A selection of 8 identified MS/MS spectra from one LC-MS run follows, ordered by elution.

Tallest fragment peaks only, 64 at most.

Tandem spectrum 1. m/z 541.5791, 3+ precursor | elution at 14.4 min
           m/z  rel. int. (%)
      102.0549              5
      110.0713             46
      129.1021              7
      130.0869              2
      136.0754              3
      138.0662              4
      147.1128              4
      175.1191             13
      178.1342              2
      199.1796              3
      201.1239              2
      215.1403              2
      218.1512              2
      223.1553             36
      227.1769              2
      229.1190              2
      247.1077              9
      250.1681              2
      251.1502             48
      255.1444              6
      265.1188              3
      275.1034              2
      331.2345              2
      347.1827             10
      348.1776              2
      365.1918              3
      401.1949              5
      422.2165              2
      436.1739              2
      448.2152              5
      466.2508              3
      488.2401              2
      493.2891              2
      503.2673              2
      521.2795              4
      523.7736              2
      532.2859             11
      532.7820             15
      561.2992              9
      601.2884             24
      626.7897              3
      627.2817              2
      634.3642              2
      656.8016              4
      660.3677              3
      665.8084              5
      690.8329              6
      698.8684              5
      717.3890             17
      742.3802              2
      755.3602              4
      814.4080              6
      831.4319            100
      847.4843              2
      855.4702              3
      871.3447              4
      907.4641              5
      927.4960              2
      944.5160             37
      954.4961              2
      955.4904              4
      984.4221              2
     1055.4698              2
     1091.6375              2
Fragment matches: 147.1128 y1, 218.1512 y2, 331.2345 y3, 488.2401 y8++, 601.2884 y10++, 401.1949 y10+++, 665.8084 y11++, 129.1021 y1-H2O, 130.0869 y1-NH3, 201.1239 y2-NH3, 656.8016 y11-H2O++, 275.1034 b2-H2O, 102.0549 a1, 265.1188 a2, 136.0754 imm Y
Top candidate: EYEPEREDEDLAK (prob. 90%)
Bonds covered: 6 of 12
Likely co-fragmented peptide: HLNGVLSADR/2 at m/z 541.29, with 175.1191 y1, 251.1502 b2, 365.1918 b3, 422.2165 b4, 448.2152 y4, 521.2795 b5, 561.2992 y5, 634.3642 b6, 660.3677 y6, 717.3890 y7, 831.4319 y8, 907.4641 b9, 944.5160 y9

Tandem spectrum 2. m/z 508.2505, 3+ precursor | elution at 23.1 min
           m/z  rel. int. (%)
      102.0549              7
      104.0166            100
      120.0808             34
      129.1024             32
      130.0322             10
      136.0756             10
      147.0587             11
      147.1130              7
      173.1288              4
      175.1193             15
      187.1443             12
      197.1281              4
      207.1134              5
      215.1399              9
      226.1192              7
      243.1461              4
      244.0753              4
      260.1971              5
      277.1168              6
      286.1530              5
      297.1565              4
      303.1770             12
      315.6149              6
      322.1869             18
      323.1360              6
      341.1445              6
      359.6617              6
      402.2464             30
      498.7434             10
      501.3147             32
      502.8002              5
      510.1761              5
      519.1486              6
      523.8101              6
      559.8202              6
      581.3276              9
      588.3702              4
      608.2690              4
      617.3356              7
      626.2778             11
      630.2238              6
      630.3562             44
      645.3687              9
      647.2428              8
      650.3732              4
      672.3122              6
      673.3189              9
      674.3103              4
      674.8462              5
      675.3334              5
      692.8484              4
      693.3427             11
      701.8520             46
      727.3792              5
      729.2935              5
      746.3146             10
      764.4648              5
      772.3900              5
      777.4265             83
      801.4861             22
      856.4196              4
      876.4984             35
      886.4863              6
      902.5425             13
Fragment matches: 175.1193 y1, 303.1770 y2, 402.2464 y3, 501.3147 y4, 630.3562 y5, 777.4265 y6, 876.4984 y7, 502.8002 y8++, 559.8202 y9++, 617.3356 y10++, 674.8462 y11++, 519.1486 b4, 647.2428 b5, 746.3146 b6, 286.1530 y2-NH3, 630.2238 b5-NH3, 315.6149 b5-NH3++, 729.2935 b6-NH3, 147.0587 a1, 243.1461 internal-NK, 277.1168 internal-FE, 102.0549 imm E, 120.0808 imm F
Top candidate: C[+71.0371]DDNKVFEVVQR (prob. 90%)

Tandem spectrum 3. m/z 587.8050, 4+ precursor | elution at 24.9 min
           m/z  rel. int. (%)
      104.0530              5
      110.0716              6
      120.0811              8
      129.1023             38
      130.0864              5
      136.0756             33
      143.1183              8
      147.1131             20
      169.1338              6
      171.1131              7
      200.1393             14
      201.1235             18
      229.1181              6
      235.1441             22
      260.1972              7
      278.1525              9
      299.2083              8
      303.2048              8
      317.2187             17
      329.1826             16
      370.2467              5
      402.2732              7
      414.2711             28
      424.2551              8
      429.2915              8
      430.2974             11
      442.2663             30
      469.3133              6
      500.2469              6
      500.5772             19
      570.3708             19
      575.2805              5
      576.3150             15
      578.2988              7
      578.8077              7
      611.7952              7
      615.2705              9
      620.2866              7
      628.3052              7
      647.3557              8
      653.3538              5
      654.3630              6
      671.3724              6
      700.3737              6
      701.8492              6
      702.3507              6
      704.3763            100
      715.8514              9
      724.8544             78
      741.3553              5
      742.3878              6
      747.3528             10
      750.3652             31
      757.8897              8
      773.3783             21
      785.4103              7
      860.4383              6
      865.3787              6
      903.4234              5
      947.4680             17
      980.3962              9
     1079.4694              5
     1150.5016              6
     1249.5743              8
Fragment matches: 147.1131 y1, 303.2048 y3, 402.2732 y4, 576.3150 y5, 647.3557 y6, 704.3763 y7, 700.3737 y13++, 757.8897 y14++, 200.1393 b2, 299.2083 b3, 370.2467 b4, 469.3133 b5, 671.3724 b7, 724.8544 b13++, 773.3783 b14++, 129.1023 y1-H2O, 130.0864 y1-NH3, 715.8514 b13-H2O++, 143.1183 internal-VA-CO, 171.1131 internal-VA, 201.1235 internal-ID-CO, 229.1181 internal-ID, 500.2469 internal-DDRI, 136.0756 imm Y
Top candidate: AKVAVDSYDDRIDPVGAC[+71.0371]VGVK (prob. 90%)

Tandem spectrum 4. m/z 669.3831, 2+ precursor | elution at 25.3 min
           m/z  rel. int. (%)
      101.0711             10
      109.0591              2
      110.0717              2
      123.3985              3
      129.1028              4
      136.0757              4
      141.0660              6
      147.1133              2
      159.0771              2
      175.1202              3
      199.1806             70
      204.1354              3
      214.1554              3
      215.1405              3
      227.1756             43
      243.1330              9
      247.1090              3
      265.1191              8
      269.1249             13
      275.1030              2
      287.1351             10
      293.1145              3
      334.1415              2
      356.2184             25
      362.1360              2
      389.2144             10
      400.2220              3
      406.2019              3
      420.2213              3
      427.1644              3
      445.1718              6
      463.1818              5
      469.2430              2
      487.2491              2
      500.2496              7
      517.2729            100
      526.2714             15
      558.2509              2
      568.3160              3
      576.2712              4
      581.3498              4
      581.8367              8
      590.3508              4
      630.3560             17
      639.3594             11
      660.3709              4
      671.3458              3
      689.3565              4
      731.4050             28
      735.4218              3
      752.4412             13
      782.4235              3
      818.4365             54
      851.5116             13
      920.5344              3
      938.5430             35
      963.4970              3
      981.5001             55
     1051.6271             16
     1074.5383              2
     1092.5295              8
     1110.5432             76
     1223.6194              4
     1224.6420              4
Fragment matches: 147.1133 y1, 204.1354 y2, 389.2144 y4, 526.2714 y5, 639.3594 y6, 752.4412 y7, 851.5116 y8, 938.5430 y9, 1051.6271 y10, 590.3508 y11++, 159.0771 b2, 287.1351 b3, 400.2220 b4, 487.2491 b5, 129.1028 y1-H2O, 735.4218 y7-NH3, 920.5344 y9-H2O, 581.8367 y11-NH3++, 141.0660 b2-H2O, 269.1249 b3-H2O, 469.2430 b5-H2O, 568.3160 b6-H2O, 660.3709 prec-H2O++, 101.0711 imm Q, 110.0717 imm H
Top candidate: GTQLSVLLHGQGK (prob. 99%)
Bonds covered: 10 of 12
Likely co-fragmented peptide: IIEYSTIPGTSR/2 at m/z 668.86, with 175.1202 y1, 227.1756 b2, 356.2184 b3, 420.2213 y4, 517.2729 y5, 630.3560 y6, 731.4050 y7, 818.4365 y8, 981.5001 y9, 1110.5432 y10

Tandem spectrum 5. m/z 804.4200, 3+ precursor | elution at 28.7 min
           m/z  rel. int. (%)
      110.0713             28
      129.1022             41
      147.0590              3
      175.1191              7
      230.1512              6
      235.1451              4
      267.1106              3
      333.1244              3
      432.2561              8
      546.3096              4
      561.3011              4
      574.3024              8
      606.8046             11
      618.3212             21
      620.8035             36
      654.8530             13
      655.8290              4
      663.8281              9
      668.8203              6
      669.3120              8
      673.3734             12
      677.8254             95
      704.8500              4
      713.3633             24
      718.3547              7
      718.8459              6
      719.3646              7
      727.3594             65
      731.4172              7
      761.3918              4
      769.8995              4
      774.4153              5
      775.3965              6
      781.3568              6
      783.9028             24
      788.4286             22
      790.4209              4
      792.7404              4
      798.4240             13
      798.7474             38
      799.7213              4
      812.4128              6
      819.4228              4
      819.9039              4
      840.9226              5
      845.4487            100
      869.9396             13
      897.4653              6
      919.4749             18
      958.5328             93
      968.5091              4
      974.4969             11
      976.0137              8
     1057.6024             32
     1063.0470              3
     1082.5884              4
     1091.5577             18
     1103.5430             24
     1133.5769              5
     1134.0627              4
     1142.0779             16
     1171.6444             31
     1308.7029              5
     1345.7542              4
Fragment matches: 175.1191 y1, 432.2561 y4, 561.3011 y5, 618.3212 y6, 788.4286 y8, 958.5328 y10, 1057.6024 y11, 1171.6444 y12, 1308.7029 y13, 654.8530 y13++, 819.4228 y16++, 869.9396 y17++, 919.4749 y18++, 976.0137 y19++, 1063.0470 y20++, 1091.5577 y21++, 1142.0779 y22++, 230.1512 b2, 574.3024 b5, 673.3734 b6, 774.4153 b7, 845.4487 b8, 974.4969 b9, 1103.5430 b10, 620.8035 b11++, 677.8254 b12++, 727.3594 b13++, 783.9028 b14++, 812.4128 b15++, 840.9226 b16++, 897.4653 b17++, 668.8203 b12-H2O++, 669.3120 b12-NH3++, 718.3547 b13-H2O++, 718.8459 b13-NH3++, 546.3096 a5, 798.7474 prec-NH3+++, 267.1106 internal-EH, 333.1244 internal-TGC[+71.0371], 110.0713 imm H
Top candidate: KTGC[+71.0371]IVTAEEHNVLGGLGESVAR (prob. 90%)

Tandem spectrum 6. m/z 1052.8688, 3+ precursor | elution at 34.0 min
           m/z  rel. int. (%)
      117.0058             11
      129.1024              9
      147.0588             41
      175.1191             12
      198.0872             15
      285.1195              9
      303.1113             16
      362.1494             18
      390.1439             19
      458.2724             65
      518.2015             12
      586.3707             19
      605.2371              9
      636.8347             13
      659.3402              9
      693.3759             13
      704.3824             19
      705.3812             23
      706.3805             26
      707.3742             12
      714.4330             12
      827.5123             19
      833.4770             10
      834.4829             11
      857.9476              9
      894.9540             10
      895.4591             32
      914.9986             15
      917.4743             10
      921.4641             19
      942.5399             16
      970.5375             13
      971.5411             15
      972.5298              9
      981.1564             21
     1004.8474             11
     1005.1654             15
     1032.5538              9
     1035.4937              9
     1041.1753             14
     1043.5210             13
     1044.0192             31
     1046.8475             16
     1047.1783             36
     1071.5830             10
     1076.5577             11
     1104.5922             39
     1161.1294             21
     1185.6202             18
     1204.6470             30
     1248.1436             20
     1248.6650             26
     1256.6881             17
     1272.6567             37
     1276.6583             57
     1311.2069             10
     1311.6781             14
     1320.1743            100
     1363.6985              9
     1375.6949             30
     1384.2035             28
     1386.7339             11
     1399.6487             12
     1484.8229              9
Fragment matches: 175.1191 y1, 458.2724 y4, 586.3707 y5, 714.4330 y6, 827.5123 y7, 942.5399 y8, 1071.5830 y9, 1185.6202 y10, 1272.6567 y11, 636.8347 y11++, 693.3759 y12++, 1484.8229 y13, 857.9476 y15++, 1032.5538 y18++, 1104.5922 y20++, 1161.1294 y21++, 1204.6470 y22++, 1248.1436 y23++, 1276.6583 y24++, 1320.1743 y25++, 1384.2035 y26++, 981.1564 y27+++, 1004.8474 y28+++, 390.1439 b4, 518.2015 b5, 605.2371 b6, 1311.6781 y25-NH3++, 1375.6949 y26-NH3++, 198.0872 b3-H2O, 362.1494 a4, 1046.8475 prec-H2O+++, 1047.1783 prec-NH3+++, 303.1113 internal-C[+71.0371]Q
Top candidate: GSAC[+71.0371]QSGSSLGSHVLTEVLSNEDLQKPSVR (prob. 90%)

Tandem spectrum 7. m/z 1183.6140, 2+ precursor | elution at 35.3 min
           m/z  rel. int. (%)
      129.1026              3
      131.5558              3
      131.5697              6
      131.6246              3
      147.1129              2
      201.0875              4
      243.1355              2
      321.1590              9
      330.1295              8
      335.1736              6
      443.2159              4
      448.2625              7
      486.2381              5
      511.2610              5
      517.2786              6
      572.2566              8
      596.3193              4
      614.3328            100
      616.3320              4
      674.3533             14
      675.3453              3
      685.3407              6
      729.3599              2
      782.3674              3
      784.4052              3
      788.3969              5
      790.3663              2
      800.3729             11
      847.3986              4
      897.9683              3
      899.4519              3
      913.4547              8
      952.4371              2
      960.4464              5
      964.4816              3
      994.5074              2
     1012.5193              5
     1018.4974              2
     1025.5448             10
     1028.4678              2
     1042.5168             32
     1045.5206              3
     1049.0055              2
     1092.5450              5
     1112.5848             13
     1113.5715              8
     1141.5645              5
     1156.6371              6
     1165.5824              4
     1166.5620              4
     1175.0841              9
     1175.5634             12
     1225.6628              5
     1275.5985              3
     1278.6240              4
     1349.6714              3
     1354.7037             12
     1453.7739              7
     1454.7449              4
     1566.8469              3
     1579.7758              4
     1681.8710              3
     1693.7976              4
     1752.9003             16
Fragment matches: 147.1129 y1, 321.1590 y2, 517.2786 y4, 614.3328 y5, 729.3599 y6, 1025.5448 y9, 1112.5848 y10, 1225.6628 y11, 1354.7037 y12, 1453.7739 y13, 1681.8710 y15, 201.0875 b2, 330.1295 b3, 443.2159 b4, 572.2566 b5, 685.3407 b6, 800.3729 b7, 913.4547 b8, 1012.5193 b9, 1141.5645 b10, 1752.9003 b16, 129.1026 y1-H2O, 994.5074 b9-H2O, 1113.5715 a10, 243.1355 internal-EL
Top candidate: AEELELDLVEISPKADPPVC[+71.0371]K (prob. 90%)

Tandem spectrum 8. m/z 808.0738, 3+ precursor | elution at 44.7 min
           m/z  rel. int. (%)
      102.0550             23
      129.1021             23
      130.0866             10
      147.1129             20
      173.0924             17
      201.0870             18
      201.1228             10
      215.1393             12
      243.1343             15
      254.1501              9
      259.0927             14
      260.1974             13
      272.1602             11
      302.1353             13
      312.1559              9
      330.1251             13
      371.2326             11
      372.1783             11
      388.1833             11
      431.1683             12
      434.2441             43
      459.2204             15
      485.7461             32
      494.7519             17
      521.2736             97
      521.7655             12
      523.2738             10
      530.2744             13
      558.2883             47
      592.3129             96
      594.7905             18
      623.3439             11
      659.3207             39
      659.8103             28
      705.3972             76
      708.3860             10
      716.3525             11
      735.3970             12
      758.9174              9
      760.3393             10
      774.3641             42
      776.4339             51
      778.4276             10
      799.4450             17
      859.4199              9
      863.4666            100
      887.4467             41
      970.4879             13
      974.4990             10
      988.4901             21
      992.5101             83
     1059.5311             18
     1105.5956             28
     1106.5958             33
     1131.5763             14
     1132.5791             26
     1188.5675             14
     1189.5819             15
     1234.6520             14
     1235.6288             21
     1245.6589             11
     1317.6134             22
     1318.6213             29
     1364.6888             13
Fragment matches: 147.1129 y1, 260.1974 y2, 434.2441 y3, 521.2736 y4, 592.3129 y5, 705.3972 y6, 776.4339 y7, 863.4666 y8, 992.5101 y9, 1105.5956 y10, 388.1833 b4, 459.2204 b5, 558.2883 b6, 774.3641 b8, 887.4467 b9, 988.4901 b10, 494.7519 b10++, 1059.5311 b11, 530.2744 b11++, 1188.5675 b12, 594.7905 b12++, 1317.6134 b13, 129.1021 y1-H2O, 130.0866 y1-NH3, 974.4990 y9-H2O, 970.4879 b10-H2O, 485.7461 b10-H2O++, 173.0924 internal-TA, 201.0870 internal-AE, 201.1228 internal-VT, 215.1393 internal-IT, 243.1343 internal-EL, 254.1501 internal-AVT-H2O, 259.0927 internal-EE, 272.1602 internal-AVT, 302.1353 internal-TAE, 372.1783 internal-EEL, 102.0550 imm E, 1106.5958 y10 isotope, 1318.6213 b13 isotope
Top candidate: SGKDAVTDITAEELESALASC[+71.0371]LK (prob. 90%)

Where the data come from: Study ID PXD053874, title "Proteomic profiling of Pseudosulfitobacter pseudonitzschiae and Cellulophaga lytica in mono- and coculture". Species in the dataset: Cellulophaga lytica and Pseudosulfitobacter pseudonitzschiae. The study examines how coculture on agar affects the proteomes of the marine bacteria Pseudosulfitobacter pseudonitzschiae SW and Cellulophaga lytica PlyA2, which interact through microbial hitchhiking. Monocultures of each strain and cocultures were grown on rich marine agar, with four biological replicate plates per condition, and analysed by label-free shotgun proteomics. Sample details: material: cells from agar colonies; medium: RMAR agar (1.2% agar). Protease used: trypsin. Precursors were fragmented using HCD; instrument: Orbitrap Exploris 480.